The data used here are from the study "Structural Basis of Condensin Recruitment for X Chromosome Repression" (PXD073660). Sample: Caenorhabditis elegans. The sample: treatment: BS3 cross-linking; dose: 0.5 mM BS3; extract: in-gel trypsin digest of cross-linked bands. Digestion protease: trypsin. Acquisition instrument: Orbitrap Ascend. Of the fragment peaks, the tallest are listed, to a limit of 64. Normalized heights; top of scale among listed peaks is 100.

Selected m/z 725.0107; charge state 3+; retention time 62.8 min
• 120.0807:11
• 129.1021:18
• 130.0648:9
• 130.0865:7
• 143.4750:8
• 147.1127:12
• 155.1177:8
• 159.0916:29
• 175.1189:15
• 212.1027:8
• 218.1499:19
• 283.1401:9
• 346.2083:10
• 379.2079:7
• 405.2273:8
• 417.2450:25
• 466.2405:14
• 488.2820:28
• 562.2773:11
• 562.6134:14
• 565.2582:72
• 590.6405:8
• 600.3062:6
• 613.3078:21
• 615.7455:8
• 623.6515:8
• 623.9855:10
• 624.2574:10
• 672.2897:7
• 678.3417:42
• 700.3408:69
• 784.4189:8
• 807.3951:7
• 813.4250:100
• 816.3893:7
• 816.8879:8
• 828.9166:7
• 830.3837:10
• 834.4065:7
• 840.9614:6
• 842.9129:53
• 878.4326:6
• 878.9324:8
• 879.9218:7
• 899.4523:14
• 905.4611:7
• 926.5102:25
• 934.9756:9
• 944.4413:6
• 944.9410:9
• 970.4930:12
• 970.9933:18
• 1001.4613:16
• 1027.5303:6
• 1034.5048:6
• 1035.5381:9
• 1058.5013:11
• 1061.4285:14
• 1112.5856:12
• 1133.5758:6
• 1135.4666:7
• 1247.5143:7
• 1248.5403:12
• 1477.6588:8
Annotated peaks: 175.1189 y1, 379.2079 y3, 466.2405 y4, 613.3078 y5, 700.3408 y6, 813.4250 y7, 926.5102 y8, 1112.5856 y9, 879.9218 y14++, 1058.5013 y17++, 1061.4285 b9, 1247.5143 b10, 624.2574 b10++, 283.1401 b3-NH3, 615.7455 b10-NH3++, 672.2897 b11-NH3++, 120.0807 imm(F), 159.0916 imm(W)
Best candidate: GNKDSD[Carbamidomethyl]C[Carbamidomethyl]LNWLLSFSGFR (30%); GNKD[Carbamidomethyl]SDC[Carbamidomethyl]LNWLLSFSGFR (25%); GNK[Carbamidomethyl]DSDC[Carbamidomethyl]LNWLLSFSGFR (15%); something unlisted (30%)